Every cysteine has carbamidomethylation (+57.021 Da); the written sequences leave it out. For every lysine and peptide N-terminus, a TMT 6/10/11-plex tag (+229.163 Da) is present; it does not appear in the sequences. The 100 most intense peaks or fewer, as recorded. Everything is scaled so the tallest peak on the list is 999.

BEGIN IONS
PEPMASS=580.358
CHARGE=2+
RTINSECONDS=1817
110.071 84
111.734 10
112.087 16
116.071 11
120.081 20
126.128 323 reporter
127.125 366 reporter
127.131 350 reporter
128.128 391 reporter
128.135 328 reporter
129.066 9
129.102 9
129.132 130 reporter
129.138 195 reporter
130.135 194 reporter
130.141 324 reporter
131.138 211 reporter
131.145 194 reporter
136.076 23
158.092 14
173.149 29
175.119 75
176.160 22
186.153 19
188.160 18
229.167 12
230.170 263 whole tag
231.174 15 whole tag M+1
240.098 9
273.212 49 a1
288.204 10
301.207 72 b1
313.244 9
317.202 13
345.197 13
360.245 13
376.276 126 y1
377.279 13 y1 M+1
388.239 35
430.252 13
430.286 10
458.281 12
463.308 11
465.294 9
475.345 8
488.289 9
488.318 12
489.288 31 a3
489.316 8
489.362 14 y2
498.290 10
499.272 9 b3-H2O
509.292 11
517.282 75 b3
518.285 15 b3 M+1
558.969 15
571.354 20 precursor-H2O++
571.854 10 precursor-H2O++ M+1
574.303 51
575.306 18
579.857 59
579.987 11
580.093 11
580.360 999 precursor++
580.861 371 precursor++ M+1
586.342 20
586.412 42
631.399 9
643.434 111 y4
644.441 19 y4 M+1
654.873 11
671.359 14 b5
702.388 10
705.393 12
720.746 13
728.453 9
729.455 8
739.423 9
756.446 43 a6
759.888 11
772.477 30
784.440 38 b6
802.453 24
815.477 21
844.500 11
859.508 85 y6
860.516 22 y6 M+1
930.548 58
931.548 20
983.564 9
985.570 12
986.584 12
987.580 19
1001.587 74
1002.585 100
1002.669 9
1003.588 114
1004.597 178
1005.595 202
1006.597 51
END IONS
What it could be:
1. ATDPGIK | 45%
2. ATDGPIK | 5%
Two adjacent residues could be the other way round.
Neutral mass: 1158.701 Da

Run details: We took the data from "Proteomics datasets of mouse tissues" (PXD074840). The biological material was derived from Mus musculus. Sample conditions: strain: C57BL/6N; sex: male and female mixed in TMT set. The peptides result from digestion with trypsin. Precursors were fragmented using HCD; instrument: Orbitrap Exploris 240.